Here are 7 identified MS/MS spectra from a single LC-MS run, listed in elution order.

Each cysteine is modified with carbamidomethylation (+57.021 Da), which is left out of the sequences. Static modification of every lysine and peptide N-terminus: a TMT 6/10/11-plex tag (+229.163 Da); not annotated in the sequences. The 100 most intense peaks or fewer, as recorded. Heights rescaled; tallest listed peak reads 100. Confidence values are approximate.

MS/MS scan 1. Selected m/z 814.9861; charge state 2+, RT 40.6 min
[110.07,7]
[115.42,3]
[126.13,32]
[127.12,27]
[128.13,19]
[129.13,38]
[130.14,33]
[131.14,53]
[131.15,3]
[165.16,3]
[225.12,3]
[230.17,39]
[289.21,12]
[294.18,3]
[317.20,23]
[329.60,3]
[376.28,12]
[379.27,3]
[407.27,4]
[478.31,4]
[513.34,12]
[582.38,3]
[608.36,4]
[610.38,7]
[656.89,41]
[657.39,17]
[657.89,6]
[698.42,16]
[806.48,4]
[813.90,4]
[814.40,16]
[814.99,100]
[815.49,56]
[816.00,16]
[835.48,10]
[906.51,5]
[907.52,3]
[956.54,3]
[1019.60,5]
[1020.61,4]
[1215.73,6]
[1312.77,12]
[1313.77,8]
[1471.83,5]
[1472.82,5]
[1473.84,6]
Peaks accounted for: imm. H = 110.07; reporter ion = 126.13; reporter ion = 127.12; reporter ion = 128.13; reporter ion = 129.13; reporter ion = 130.14; reporter ion = 131.14; reporter ion = 131.15; intact tag = 230.17; a1 = 289.21; int PPV = 294.18; b1 = 317.20; y1 = 376.28; int PPVI = 407.27; y2 = 513.34; a4 = 582.38; y9²⁺ = 608.36; b4 = 610.38; y10²⁺ = 656.89; y10²⁺ isotope = 657.39; y4 = 698.42; prec-NH3²⁺ = 806.48; prec²⁺ = 814.99; prec²⁺ isotope = 815.49; prec²⁺ 2nd isotope = 816.00; y5 = 835.48; y6 = 906.51; y6 isotope = 907.52; y7 = 1019.60; y7 isotope = 1020.61; y10 = 1312.77; y10 isotope = 1313.77
Best hit: SPPVIAHGQHK 0.99
Molecular formula: C68[13C]8H123N19[15N]2O18; Calculated mass: 1627.9564 Da; Explained intensity: 90%; Source protein: C4b-binding protein alpha chain (C4BPA, Q28065); Taxon: Bos taurus

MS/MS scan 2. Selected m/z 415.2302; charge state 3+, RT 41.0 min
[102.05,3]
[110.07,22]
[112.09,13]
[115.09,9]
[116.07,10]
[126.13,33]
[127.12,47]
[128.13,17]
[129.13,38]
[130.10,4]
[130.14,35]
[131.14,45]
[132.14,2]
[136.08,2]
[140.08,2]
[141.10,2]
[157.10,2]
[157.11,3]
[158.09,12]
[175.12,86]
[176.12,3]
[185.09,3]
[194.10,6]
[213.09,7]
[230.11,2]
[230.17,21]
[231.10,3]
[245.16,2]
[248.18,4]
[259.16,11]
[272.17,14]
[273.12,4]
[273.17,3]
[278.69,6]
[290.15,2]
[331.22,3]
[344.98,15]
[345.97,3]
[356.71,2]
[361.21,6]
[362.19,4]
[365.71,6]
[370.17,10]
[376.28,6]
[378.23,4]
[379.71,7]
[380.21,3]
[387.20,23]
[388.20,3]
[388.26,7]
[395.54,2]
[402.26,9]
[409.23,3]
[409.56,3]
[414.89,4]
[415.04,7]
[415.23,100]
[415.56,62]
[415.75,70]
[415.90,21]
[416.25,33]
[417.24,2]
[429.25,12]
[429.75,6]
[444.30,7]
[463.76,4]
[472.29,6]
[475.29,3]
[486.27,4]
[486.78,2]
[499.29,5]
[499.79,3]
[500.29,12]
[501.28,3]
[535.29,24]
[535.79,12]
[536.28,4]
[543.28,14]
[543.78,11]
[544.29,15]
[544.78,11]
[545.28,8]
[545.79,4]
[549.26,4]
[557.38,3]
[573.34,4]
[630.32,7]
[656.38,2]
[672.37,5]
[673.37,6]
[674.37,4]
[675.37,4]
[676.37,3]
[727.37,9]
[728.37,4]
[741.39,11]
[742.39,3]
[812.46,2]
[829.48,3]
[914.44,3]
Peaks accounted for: imm. E = 102.05; imm. R-NH3 = 112.09; reporter ion = 126.13; reporter ion = 127.12; reporter ion = 128.13; reporter ion = 129.13; reporter ion = 130.14; reporter ion = 131.14; reporter ion isotope = 132.14; y1-H2O = 157.11; y1-NH3 = 158.09; y1 = 175.12; y1 isotope = 176.12; y3²⁺ = 194.10; intact tag = 230.17; y2-NH3 = 273.12; y2 = 290.15; b1 = 331.22; y3-NH3 = 370.17; y3 = 387.20; y3 isotope = 388.20; b2 = 402.26; prec-H2O³⁺ = 409.23; prec-H2O³⁺ isotope = 409.56; prec³⁺ = 415.23; prec³⁺ isotope = 415.56; prec³⁺ 2nd isotope = 415.90; y4 = 486.27; b5-NH3 = 741.39; b5-NH3 isotope = 742.39
Best hit: TALENVPDR 0.90
Molecular formula: C50[13C]4H91N14[15N]O18; Calculated mass: 1242.6771 Da; Explained intensity: 55%; Source protein: Monocarboxylate transporter 9 (SLC16A9, F1N294); Taxon: Bos taurus

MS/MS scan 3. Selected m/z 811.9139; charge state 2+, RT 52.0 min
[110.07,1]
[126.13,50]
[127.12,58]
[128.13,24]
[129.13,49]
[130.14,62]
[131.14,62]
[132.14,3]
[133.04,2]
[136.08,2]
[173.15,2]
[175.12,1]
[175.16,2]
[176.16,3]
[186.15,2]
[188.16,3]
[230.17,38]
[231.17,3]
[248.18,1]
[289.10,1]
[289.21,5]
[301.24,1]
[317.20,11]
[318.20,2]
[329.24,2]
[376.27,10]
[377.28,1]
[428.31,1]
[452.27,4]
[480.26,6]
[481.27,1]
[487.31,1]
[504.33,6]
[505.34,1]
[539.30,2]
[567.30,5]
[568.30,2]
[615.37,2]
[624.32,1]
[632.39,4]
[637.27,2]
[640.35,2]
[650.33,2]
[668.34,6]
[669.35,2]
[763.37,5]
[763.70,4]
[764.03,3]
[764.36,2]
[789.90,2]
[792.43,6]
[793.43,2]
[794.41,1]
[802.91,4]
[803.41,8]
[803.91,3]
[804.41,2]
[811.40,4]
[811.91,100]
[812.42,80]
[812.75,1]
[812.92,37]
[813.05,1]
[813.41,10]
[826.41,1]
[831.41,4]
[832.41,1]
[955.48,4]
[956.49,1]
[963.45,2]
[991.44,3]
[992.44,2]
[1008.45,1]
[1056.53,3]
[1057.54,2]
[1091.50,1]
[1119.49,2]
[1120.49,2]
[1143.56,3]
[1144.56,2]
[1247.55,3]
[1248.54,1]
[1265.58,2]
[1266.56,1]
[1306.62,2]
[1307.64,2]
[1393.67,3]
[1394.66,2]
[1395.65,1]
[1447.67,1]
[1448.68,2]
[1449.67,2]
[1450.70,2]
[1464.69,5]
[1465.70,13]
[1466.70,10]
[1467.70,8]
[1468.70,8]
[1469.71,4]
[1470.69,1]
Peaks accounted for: reporter ion = 126.13; reporter ion = 127.12; reporter ion = 128.13; reporter ion = 129.13; reporter ion = 130.14; reporter ion = 131.14; reporter ion isotope = 132.14; imm. C(cam) = 133.04; imm. Y = 136.08; intact tag = 230.17; intact tag isotope = 231.17; int CQ = 289.10; a1 = 289.21; b1 = 317.20; b1 isotope = 318.20; y1 = 376.27; y1 isotope = 377.28; a2 = 452.27; b2 = 480.26; b2 isotope = 481.27; y2-NH3 = 487.31; y2 = 504.33; y2 isotope = 505.34; a3 = 539.30; b3 = 567.30; b3 isotope = 568.30; y3-NH3 = 615.37; y3 = 632.39; a4 = 640.35; b4-H2O = 650.33; b4 = 668.34; b4 isotope = 669.35; y4 = 792.43; y4 isotope = 793.43; prec-H2O²⁺ = 802.91; prec-NH3²⁺ = 803.41; prec-NH3²⁺ isotope = 803.91; prec-NH3²⁺ 2nd isotope = 804.41; prec²⁺ = 811.91; prec²⁺ isotope = 812.42; prec²⁺ 2nd isotope = 812.92; prec²⁺ 3rd isotope = 813.41; b5 = 831.41; b5 isotope = 832.41; y5 = 955.48; y5 isotope = 956.49; b6 = 991.44; b6 isotope = 992.44; y6 = 1056.53; y6 isotope = 1057.54; a7 = 1091.50; b7 = 1119.49; b7 isotope = 1120.49; y7 = 1143.56; y7 isotope = 1144.56; b8 = 1247.55; b8 isotope = 1248.54; y8 = 1306.62; y8 isotope = 1307.64
Best hit: SYSTYCQQK 0.99
Molecular formula: C65[13C]8H113N15[15N]2O22S; Calculated mass: 1621.8176 Da; Explained intensity: 86%; Source protein: Complement factor I (CFI, A0A3Q1MIF4); Taxon: Bos taurus

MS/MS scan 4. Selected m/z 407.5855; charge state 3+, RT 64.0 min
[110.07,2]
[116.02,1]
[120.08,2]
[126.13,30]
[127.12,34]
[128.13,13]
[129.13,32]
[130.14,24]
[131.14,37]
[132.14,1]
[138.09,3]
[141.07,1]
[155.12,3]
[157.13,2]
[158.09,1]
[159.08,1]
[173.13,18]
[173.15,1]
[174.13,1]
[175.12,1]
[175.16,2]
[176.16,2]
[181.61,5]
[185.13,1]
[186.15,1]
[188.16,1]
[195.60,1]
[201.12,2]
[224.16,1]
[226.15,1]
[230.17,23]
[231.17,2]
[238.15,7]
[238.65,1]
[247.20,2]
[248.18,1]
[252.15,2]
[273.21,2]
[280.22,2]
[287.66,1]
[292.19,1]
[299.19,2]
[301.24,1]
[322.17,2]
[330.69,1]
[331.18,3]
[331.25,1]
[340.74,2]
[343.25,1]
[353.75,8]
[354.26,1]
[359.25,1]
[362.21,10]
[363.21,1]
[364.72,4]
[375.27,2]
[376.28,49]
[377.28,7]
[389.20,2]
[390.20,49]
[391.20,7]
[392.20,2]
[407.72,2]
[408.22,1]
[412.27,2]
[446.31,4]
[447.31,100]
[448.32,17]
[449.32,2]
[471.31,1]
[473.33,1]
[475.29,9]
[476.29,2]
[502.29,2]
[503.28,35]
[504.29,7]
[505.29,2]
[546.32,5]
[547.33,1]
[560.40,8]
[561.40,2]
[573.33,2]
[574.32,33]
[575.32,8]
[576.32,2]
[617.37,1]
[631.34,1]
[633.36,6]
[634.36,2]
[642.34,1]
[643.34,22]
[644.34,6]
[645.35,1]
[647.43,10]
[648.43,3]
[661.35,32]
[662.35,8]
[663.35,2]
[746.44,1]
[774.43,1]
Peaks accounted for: reporter ion = 126.13; reporter ion = 127.12; reporter ion = 128.13; reporter ion = 129.13; reporter ion = 130.14; reporter ion = 131.14; reporter ion isotope = 132.14; int AS-H2O = 141.07; int LA-CO = 157.13; int AS = 159.08; int SI-CO = 173.13; int SI-CO isotope = 174.13; int LA = 185.13; int SI = 201.12; y2²⁺ = 224.16; intact tag = 230.17; intact tag isotope = 231.17; y1-NH3 = 359.25; a1 = 362.21; a1 isotope = 363.21; y1 = 376.28; y1 isotope = 377.28; b1 = 390.20; b1 isotope = 391.20; y2 = 447.31; y2 isotope = 448.32; y2 2nd isotope = 449.32; a2 = 475.29; a2 isotope = 476.29; b2 = 503.28; b2 isotope = 504.29; b2 2nd isotope = 505.29; a3 = 546.32; a3 isotope = 547.33; y3 = 560.40; y3 isotope = 561.40; b3 = 574.32; b3 isotope = 575.32; a4 = 633.36; a4 isotope = 634.36; b4-H2O = 643.34; b4-H2O isotope = 644.34; b4-H2O 2nd isotope = 645.35; y4 = 647.43; y4 isotope = 648.43; b4 = 661.35; b4 isotope = 662.35; b4 2nd isotope = 663.35; a5 = 746.44; b5 = 774.43
Best hit: CLASIAK 0.99
Molecular formula: C48[13C]8H99N11[15N]2O14S; Calculated mass: 1219.7364 Da; Explained intensity: 87%; Source protein: Serotransferrin (TF, Q29443); Taxon: Bos taurus

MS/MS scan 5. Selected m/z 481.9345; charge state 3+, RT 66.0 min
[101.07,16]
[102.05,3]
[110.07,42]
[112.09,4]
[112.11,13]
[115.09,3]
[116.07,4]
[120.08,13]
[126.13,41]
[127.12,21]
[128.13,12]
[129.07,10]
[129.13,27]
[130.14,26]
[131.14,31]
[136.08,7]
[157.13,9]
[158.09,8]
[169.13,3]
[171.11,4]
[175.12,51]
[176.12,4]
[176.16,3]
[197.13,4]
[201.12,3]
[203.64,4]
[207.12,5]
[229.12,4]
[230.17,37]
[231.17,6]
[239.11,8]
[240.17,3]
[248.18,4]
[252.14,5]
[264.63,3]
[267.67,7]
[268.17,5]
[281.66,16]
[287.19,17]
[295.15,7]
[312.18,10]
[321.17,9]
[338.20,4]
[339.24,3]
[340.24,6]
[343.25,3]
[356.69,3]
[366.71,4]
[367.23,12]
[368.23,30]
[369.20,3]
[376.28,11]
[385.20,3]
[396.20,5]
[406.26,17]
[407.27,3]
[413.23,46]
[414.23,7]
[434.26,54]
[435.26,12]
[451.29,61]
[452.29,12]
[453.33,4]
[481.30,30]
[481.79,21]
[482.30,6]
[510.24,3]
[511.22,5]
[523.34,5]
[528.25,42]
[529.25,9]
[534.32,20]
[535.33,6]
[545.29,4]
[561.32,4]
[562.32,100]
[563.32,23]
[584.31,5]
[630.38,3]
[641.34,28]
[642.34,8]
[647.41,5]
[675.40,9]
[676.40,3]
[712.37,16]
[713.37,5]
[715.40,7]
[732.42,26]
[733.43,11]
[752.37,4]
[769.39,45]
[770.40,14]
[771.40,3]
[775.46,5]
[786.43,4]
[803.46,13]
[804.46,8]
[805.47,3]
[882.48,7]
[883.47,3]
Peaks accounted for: imm. Q = 101.07; imm. H = 110.07; imm. R-NH3 = 112.09; imm. F = 120.08; reporter ion = 126.13; reporter ion = 127.12; reporter ion = 128.13; int GA = 129.07; reporter ion = 129.13; reporter ion = 130.14; reporter ion = 131.14; y1-NH3 = 158.09; int LG = 171.11; y1 = 175.12; y1 isotope = 176.12; int LD-CO = 201.12; y3²⁺ = 207.12; int LD = 229.12; intact tag = 230.17; intact tag isotope = 231.17; int TH = 239.11; y4²⁺ = 264.63; b1 = 287.19; y2-NH3 = 295.15; y2 = 312.18; y5²⁺ = 321.17; y6²⁺ = 356.69; y7²⁺ = 385.20; y3-NH3 = 396.20; a2 = 406.26; a2 isotope = 407.27; y3 = 413.23; y3 isotope = 414.23; b2 = 434.26; b2 isotope = 435.26; y4-H2O = 510.24; y4-NH3 = 511.22; y4 = 528.25; y4 isotope = 529.25; a3 = 534.32; a3 isotope = 535.33; b3-NH3 = 545.29; b3 = 562.32; b3 isotope = 563.32; y5 = 641.34; y5 isotope = 642.34; a4 = 647.41; b4 = 675.40; b4 isotope = 676.40; y6 = 712.37; y6 isotope = 713.37; b5-NH3 = 715.40; b5 = 732.42; b5 isotope = 733.43; y7-NH3 = 752.37; y7 = 769.39; y7 isotope = 770.40; y7 2nd isotope = 771.40; a6 = 775.46; b6-NH3 = 786.43; b6 = 803.46; b6 isotope = 804.46; b6 2nd isotope = 805.47; y8 = 882.48
Best hit: GFQLGALDTHR 0.99
Molecular formula: C61[13C]4H103N18[15N]O18; Calculated mass: 1442.7833 Da; Explained intensity: 76%; Source protein: Complement factor I (CFI, A0A3Q1MIF4); Taxon: Bos taurus

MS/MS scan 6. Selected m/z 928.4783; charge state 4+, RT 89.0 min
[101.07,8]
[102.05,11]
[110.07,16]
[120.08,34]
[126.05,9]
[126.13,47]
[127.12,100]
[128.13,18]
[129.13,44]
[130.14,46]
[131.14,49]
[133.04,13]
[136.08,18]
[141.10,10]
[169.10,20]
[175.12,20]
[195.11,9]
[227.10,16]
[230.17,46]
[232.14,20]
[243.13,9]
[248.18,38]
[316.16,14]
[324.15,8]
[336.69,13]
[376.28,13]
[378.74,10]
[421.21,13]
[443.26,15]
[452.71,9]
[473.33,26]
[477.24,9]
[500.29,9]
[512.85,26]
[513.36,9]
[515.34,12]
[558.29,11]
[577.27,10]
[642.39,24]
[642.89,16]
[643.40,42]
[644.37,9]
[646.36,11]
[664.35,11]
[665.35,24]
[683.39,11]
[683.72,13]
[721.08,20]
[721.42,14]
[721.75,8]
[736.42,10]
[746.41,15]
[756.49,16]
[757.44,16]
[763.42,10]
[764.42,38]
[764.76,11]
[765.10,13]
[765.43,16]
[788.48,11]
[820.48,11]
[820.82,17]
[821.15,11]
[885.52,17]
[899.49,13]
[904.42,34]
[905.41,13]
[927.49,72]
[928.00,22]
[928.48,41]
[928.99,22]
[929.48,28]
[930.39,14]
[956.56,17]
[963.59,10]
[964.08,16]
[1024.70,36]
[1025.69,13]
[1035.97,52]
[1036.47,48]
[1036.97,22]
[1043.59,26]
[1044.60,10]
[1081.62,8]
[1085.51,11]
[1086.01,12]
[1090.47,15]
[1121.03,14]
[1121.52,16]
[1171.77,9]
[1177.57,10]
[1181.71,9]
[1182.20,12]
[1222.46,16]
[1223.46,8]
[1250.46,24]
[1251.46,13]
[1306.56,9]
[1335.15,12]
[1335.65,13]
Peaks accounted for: imm. Q = 101.07; imm. E = 102.05; imm. F = 120.08; reporter ion = 126.13; reporter ion = 127.12; reporter ion = 128.13; reporter ion = 129.13; reporter ion = 130.14; reporter ion = 131.14; imm. C(cam) = 133.04; imm. Y = 136.08; y1 = 175.12; intact tag = 230.17; y2 = 232.14; b3 = 515.34; b4 = 643.40; b5 = 756.49; b6 = 885.52; b7 = 956.56; b8 = 1043.59; b8 isotope = 1044.60
Best hit: VSVQLEASPAFLAVPEKEQETYCICGNGR 0.90
Molecular formula: C156[13C]8H262N40[15N]2O51S2; Calculated mass: 3709.8850 Da; Explained intensity: 32%; Source protein: Alpha-2-macroglobulin (A2M, Q7SIH1); Taxon: Bos taurus

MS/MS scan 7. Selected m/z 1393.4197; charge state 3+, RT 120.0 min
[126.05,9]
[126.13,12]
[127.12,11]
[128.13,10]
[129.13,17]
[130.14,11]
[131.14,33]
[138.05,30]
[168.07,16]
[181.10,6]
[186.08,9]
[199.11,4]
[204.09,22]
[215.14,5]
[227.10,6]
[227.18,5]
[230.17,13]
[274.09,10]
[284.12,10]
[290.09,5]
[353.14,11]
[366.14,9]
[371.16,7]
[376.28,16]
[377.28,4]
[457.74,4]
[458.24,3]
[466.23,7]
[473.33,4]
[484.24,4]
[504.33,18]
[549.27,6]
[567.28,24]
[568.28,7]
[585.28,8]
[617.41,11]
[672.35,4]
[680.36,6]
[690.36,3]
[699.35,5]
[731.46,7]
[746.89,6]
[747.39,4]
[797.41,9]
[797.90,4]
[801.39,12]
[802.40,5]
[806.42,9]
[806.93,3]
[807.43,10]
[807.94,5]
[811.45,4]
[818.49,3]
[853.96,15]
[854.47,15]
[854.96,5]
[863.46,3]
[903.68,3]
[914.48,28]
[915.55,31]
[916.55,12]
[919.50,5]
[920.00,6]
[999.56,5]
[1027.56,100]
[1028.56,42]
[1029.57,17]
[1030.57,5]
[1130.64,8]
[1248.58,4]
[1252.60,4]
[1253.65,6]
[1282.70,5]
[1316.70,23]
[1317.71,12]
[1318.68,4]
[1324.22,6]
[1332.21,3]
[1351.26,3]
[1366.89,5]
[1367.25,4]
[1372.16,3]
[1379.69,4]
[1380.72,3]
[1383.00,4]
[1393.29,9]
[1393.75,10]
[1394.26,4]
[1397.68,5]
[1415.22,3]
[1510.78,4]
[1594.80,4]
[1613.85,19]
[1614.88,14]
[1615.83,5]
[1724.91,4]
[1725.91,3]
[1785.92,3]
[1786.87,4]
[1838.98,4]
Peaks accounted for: reporter ion = 126.13; reporter ion = 127.12; reporter ion = 128.13; reporter ion = 129.13; reporter ion = 130.14; reporter ion = 131.14; int PT-H2O = 181.10; int PT = 199.11; int IT = 215.14; int PE = 227.10; int LL = 227.18; intact tag = 230.17; int PEG = 284.12; int PEGS = 371.16; y1 = 376.28; y1 isotope = 377.28; int PEGSI = 484.24; y2 = 504.33; int PEGSIT = 585.28; y3 = 617.41; b4 = 672.35; y4 = 731.46; b5 = 801.39; y13²⁺ = 807.43; y13²⁺ isotope = 807.94; y5 = 818.49; b6 = 914.48; y6 = 915.55; y6 isotope = 916.55; a7 = 999.56; b7 = 1027.56; b7 isotope = 1028.56; b7 2nd isotope = 1029.57; y8 = 1130.64; b9 = 1253.65; y10 = 1316.70; y10 isotope = 1317.71; b11-H2O = 1379.69; b11 = 1397.68; b12 = 1510.78; b13-NH3 = 1594.80; y13 = 1613.85; b14 = 1724.91; b14 isotope = 1725.91; y15 = 1785.92
Best hit: ANQEELLPEGSITLIILLTDGDPTVGETNPSNIQK 0.99
Molecular formula: C177[13C]8H307N43[15N]2O63; Calculated mass: 4177.2411 Da; Explained intensity: 60%; Source protein: Inter-alpha (Globulin) inhibitor H4 (Plasma Kallikrein-sensitive glycoprotein) (ITIH4, Q5EA67); Taxon: Bos taurus

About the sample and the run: The biological source of the sample is Bos taurus. Experimental condition: material: serum; time: 12-24 h after calving; mixed groups: retained placenta and physiologic puerperium samples plus pooled internal standard. The peptides result from digestion with trypsin. Measured on Q Exactive.